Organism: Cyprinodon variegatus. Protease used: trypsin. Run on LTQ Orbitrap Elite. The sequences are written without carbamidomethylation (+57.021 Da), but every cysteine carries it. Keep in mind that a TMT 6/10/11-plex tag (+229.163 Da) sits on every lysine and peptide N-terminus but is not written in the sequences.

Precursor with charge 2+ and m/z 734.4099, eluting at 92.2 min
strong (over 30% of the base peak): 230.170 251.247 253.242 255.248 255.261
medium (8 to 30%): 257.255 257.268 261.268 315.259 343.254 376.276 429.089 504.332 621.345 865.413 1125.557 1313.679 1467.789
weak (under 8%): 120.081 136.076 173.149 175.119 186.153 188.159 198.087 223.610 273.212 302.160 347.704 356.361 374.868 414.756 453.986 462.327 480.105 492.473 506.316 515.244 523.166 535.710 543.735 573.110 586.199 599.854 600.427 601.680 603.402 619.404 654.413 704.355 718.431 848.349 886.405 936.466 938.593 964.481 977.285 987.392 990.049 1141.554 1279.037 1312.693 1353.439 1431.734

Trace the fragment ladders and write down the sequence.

The precursor sits at m/z 734.4099 with charge 2+, so the neutral mass is 1466.805 Da.

Reading the y ions from the C-terminus, with water plus a proton (19.018) as the start:
y1 376.276: +357.258 = K(+229.16)
y2 504.332: +128.056 = Q
y3 603.402: +99.070 = V
y4 718.431: +115.029 = D
y(n) 1125.557: +407.126 = a stretch of undetermined residues
From the final y ion to the whole peptide (MH+): 342.26 = L/I with the terminal +229.16

Reading the b ions from the N-terminus, with a proton (1.007) as the start:
b1 343.254: +342.247 = L/I with the terminal +229.16
b2 506.316: +163.062 = Y
b3 621.345: +115.029 = D
b5 865.413: +244.068 = possibly D + E
b6 964.481: +99.068 = V
Step from the last b ion to MH+ less water: 485.32 = possibly K(+229.16) + Q

b 621.345 plus y 718.431 differs from the neutral mass plus two protons by 129.04 = E

The match is IYDEDVQK (calculated mass 1466.802 Da). The masses do not tell L from I, so that choice is not read from the ladders.

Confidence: 99%
Labelled peaks: 136.076 -> imm(Y), 230.170 -> tag ion, 315.259 -> a1, 343.254 -> b1, 376.276 -> y1, 504.332 -> y2, 506.316 -> b2, 603.402 -> y3, 621.345 -> b3, 718.431 -> y4, 865.413 -> b5, 964.481 -> b6, 1125.557 -> y7